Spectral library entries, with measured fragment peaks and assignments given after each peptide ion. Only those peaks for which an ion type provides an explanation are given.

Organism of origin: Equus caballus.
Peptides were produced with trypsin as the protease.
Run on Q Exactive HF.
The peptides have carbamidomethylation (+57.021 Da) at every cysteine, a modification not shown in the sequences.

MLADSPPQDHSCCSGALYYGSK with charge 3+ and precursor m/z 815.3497
130.086 [29] [y1-NH3]
136.076 [106] [imm. Y]
147.113 [50] [y1]
217.137 [1000] [a2]
226.119 [29] [internal-PQ]
234.145 [29] [y2]
245.132 [265] [b2]
274.103 [49] [internal-ADS]
291.166 [219] [y3]
316.169 [49] [b3]
323.170 [27] [internal-PPQ]
341.146 [50] [internal-PQD]
438.198 [138] [internal-PPQD]
454.229 [225] [y4]
617.292 [126] [y5]
858.430 [38] [y8]
945.461 [38] [y9]
963.903 [31] [y17(2+)]
1352.560 [35] [y12]
1353.559 [36] [y12+i]
1489.602 [36] [y13]
Probability: 99%

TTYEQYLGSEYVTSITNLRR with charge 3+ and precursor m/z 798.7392
136.076 [1000] [imm. Y]
175.109 [169] [a2]
175.120 [229] [y1]
185.093 [121] [b2-H2O]
203.103 [133] [b2]
237.124 [95] [internal-TY-CO]
240.098 [70] [internal-EQ-H2O]
247.109 [58] [internal-TY-H2O]
249.160 [57] [internal-YL-CO]
256.094 [45] [internal-GSE-H2O]
258.109 [89] [internal-EQ]
264.135 [58] [internal-QY-CO]
265.119 [177] [internal-TY]
274.104 [32] [internal-GSE]
277.155 [36] [internal-YL]
292.131 [44] [internal-QY]
293.114 [197] [internal-YE]
348.156 [152] [b3-H2O]
403.163 [57] [internal-YEQ-H2O]
405.215 [24] [internal-QYL]
421.172 [112] [internal-YEQ]
437.169 [26] [internal-GSEY]
477.199 [26] [b4-H2O]
495.211 [26] [b4]
541.324 [22] [y4-NH3]
611.850 [54] [y10(2+)]
642.370 [74] [y5-NH3]
676.373 [23] [y11(2+)]
719.888 [24] [y12(2+)]
748.399 [214] [y13(2+)]
755.456 [24] [y6-NH3]
804.942 [185] [y14(2+)]
842.488 [68] [y7-NH3]
859.517 [23] [y7]
886.472 [192] [y15(2+)]
941.499 [26] [y16-H2O(2+)]
941.989 [78] [y16-NH3(2+)]
943.535 [143] [y8-NH3]
950.500 [73] [y16(2+)]
951.004 [97] [y16(2+)+i]
960.563 [50] [y8]
1006.020 [27] [y17-H2O(2+)]
1015.024 [77] [y17(2+)]
1042.603 [47] [y9-NH3]
1096.551 [60] [y18(2+)]
1205.666 [41] [y10-NH3]
1478.760 [69] [y13-NH3]
1495.785 [24] [y13]
Probability: 99%